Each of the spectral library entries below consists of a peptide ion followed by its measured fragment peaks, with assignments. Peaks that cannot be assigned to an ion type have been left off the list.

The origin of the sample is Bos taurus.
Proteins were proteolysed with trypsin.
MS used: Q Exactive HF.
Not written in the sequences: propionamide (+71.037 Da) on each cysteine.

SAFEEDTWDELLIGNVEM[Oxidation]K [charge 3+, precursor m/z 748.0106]
159.077 / 11 "b2"
159.091 / 32 "imm. W"
230.148 / 10 "y2-CH4SO"
277.118 / 16 "y2-NH3"
294.149 / 30 "y2"
306.144 / 13 "b3"
405.178 / 12 "y3-H2O"
423.187 / 13 "y3"
435.187 / 10 "b4"
629.322 / 49 "y6-CH4SO"
636.300 / 18 "y5"
693.322 / 100 "y6"
722.857 / 49 "y12-H2O²⁺"
742.411 / 35 "y7-CH4SO"
780.303 / 10 "b7"
806.403 / 83 "y7"
919.486 / 30 "y8"
1192.445 / 15 "b10-H2O"
1210.456 / 24 "b10"
1323.541 / 11 "b11"
Conf.: 0.99